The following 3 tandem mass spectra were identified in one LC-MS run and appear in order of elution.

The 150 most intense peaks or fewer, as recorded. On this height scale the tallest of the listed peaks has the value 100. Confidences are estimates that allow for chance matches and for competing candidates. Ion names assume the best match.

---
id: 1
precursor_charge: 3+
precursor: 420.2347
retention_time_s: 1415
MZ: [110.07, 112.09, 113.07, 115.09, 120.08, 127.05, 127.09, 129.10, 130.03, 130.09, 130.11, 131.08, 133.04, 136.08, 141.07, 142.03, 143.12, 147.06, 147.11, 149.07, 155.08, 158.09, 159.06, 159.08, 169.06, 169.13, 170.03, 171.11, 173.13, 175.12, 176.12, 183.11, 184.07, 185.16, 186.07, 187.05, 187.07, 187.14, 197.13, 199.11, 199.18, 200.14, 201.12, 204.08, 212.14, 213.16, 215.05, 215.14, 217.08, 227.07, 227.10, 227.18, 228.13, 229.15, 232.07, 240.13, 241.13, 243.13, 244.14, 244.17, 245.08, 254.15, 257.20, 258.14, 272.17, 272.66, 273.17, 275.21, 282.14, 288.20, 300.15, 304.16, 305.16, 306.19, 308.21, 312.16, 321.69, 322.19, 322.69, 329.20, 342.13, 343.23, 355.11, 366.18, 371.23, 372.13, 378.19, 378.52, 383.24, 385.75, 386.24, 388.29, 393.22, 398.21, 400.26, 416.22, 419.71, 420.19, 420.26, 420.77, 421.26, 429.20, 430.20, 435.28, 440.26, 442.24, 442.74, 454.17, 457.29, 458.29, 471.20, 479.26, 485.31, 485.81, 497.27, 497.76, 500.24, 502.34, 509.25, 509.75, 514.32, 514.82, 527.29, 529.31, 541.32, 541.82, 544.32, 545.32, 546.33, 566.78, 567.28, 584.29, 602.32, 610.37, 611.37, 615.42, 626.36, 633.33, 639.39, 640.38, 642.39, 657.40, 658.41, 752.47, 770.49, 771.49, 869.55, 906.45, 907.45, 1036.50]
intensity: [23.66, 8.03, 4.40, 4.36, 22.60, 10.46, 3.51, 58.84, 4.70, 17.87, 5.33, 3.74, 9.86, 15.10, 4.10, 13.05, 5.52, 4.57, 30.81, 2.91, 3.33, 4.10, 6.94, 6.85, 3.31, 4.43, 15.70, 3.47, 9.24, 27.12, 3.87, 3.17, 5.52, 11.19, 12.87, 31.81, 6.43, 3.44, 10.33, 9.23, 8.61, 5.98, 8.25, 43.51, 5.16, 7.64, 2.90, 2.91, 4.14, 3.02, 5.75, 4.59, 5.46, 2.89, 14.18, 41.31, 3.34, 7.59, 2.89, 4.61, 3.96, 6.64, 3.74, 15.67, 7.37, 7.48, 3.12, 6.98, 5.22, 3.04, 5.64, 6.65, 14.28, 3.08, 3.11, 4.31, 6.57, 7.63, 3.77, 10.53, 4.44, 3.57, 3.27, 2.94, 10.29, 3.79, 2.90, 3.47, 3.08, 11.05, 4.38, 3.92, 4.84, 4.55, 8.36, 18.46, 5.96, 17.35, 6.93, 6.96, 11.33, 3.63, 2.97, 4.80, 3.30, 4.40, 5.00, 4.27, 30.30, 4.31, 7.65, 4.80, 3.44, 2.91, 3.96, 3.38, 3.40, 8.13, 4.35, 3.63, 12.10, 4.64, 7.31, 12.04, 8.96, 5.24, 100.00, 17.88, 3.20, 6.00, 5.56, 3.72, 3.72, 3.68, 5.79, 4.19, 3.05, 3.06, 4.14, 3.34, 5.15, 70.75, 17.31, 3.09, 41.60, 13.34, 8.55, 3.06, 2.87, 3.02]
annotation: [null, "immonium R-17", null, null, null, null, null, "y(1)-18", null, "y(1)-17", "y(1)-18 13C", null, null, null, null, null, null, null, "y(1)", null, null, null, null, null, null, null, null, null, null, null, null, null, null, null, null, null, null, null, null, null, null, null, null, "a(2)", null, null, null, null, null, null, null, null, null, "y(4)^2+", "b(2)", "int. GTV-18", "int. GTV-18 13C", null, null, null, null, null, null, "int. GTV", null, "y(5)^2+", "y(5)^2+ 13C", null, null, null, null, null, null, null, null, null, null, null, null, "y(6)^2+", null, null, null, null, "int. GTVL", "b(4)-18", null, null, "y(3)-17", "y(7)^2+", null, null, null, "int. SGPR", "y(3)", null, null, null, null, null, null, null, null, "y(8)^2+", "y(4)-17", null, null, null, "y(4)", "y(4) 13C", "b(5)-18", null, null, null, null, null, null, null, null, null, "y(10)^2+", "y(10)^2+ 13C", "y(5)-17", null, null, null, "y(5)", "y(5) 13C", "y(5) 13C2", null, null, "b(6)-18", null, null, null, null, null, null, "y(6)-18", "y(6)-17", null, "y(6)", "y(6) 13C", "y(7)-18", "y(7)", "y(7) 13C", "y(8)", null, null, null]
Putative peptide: GC[+71.0371]GTVLLSGPRK, strong, 90%
Species: Homo sapiens

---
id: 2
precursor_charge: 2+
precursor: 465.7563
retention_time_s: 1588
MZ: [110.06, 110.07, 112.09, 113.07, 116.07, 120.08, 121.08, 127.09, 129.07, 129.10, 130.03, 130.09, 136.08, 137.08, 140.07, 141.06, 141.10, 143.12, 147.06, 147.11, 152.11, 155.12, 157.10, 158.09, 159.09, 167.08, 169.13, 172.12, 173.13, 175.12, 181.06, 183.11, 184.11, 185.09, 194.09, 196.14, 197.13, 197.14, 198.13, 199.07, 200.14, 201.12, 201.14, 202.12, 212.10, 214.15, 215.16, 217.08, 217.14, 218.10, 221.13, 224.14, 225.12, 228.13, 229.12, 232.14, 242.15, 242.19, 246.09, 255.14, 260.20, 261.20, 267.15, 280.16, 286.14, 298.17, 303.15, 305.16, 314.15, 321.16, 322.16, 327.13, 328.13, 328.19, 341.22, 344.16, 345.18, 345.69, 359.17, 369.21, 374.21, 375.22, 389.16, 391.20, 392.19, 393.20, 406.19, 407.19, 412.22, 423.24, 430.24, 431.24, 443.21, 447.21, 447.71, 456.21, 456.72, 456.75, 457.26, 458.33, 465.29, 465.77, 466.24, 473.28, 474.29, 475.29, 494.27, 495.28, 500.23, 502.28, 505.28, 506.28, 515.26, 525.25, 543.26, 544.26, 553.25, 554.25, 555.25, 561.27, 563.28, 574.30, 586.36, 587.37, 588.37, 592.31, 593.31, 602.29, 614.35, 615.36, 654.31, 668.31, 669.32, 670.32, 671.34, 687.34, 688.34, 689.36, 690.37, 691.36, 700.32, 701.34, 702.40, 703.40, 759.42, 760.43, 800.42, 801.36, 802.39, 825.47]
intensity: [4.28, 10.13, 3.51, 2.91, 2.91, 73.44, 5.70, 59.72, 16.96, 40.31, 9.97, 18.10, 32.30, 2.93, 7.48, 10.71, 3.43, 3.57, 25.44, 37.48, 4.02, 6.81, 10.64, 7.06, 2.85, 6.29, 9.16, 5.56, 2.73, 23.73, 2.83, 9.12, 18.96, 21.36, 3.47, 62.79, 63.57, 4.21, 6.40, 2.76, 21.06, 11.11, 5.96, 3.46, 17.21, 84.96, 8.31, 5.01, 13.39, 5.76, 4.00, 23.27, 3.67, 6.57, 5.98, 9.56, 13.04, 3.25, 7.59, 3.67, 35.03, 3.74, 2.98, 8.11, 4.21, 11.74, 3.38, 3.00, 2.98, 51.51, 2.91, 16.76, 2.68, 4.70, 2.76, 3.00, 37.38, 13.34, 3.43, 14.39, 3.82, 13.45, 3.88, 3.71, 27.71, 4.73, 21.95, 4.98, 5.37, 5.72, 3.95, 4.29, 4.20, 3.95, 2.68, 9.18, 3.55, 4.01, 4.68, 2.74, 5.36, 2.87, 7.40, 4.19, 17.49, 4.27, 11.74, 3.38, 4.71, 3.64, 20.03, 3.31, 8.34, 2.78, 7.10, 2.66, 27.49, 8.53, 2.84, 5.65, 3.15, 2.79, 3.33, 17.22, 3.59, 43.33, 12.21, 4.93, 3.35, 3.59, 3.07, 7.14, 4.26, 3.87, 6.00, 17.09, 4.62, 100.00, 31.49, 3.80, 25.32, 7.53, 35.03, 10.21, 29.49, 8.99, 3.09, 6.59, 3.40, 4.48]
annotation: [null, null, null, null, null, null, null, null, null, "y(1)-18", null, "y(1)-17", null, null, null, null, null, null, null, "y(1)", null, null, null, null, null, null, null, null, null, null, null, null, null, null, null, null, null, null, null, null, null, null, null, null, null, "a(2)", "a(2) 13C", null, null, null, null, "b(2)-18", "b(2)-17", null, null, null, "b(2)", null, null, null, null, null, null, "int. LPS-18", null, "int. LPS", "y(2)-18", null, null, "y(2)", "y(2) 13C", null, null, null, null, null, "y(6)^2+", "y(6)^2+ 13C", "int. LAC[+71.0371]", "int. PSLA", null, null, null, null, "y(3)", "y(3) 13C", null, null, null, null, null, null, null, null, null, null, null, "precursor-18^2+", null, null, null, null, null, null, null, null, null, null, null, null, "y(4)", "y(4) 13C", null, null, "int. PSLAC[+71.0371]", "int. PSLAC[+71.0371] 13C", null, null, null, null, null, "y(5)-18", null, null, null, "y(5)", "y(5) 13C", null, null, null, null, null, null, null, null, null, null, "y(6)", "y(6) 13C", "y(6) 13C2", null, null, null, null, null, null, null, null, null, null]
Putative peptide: QLPSLAC[+71.0371]K, strong, 90%
Species: Homo sapiens

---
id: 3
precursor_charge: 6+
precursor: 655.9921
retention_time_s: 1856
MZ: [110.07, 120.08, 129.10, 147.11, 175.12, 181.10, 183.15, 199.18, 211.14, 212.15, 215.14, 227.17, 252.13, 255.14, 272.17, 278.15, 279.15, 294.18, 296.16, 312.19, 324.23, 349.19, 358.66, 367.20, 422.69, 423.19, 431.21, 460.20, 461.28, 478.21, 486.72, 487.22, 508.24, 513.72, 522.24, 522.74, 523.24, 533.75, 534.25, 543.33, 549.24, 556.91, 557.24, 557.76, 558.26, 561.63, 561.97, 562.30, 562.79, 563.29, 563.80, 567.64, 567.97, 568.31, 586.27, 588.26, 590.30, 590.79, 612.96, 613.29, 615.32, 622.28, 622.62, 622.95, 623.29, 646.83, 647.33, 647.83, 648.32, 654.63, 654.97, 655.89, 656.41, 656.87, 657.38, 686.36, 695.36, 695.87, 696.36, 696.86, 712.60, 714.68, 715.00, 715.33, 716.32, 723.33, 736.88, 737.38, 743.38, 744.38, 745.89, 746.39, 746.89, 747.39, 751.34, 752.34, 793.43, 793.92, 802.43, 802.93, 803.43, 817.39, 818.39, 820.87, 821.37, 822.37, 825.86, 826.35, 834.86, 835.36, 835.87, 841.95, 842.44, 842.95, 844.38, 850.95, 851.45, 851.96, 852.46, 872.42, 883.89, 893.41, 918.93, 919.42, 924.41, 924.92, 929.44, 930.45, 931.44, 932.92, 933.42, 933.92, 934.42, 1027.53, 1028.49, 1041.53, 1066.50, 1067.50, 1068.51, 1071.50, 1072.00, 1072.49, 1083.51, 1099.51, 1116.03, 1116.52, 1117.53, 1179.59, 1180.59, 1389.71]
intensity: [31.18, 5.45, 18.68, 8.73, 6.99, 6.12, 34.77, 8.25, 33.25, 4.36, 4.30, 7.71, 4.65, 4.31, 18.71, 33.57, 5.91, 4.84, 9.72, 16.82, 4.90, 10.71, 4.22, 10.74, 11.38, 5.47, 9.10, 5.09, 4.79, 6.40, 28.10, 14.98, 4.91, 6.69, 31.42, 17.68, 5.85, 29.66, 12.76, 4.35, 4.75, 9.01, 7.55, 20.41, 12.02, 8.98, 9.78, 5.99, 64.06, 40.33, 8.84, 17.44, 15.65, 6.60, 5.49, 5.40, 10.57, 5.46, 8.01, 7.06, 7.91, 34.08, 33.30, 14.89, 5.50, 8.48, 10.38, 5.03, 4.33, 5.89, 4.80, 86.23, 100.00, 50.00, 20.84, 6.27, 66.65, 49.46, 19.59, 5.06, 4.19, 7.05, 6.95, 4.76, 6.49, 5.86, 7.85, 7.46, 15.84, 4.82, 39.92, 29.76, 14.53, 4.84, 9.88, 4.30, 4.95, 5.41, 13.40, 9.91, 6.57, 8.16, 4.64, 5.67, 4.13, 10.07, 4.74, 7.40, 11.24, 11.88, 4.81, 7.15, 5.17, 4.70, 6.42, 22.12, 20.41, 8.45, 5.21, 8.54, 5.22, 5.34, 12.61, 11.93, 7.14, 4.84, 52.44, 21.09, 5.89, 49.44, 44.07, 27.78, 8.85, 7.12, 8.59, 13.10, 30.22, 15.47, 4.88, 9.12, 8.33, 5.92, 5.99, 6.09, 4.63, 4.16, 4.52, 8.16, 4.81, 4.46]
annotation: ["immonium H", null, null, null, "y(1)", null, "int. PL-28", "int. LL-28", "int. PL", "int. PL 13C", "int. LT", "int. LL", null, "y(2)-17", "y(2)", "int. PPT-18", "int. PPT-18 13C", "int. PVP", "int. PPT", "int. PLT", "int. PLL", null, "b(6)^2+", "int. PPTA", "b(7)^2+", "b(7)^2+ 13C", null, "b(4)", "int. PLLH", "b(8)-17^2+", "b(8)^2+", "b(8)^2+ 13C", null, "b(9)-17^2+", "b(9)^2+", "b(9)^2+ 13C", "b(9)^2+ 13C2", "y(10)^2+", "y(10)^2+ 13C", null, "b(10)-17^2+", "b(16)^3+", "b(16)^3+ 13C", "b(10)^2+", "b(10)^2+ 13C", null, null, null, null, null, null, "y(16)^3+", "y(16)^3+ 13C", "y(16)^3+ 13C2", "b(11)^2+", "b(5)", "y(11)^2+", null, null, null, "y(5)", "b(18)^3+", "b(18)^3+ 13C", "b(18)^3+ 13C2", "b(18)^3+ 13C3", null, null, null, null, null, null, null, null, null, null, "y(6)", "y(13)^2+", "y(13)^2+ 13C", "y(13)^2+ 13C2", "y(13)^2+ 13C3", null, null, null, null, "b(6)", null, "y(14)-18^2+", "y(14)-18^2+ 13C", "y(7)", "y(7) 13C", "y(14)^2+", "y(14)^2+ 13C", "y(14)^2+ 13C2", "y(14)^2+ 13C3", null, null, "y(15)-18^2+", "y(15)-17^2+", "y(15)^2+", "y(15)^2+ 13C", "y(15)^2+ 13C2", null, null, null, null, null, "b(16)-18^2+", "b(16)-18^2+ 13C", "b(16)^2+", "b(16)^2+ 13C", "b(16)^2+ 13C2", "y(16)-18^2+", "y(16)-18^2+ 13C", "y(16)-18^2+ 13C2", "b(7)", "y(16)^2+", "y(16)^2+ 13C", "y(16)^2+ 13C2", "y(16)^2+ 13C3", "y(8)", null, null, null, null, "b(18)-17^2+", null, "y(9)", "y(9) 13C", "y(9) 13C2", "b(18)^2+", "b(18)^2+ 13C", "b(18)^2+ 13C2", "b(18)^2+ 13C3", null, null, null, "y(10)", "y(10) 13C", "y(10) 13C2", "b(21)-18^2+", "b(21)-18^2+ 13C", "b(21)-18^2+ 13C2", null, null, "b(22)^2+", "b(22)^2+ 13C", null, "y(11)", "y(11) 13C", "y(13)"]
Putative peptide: GQHHQQQQAAGGSESHPVPPTAPLTPLLHGEGASQQPR, very strong, 99%
Mass error: -4.6 ppm
Cleavages seen: 23 of 37
Species: Homo sapiens

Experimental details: Organism(s): Homo sapiens. The sample: strain: A549; material: cell lysate immunoprecipitate; genotype: FGFR3 overexpression; extract: anti-FLAG immunoprecipitation. The proteins underwent trypsin digestion. Instrument and fragmentation method: Orbitrap Exploris 480, HCD.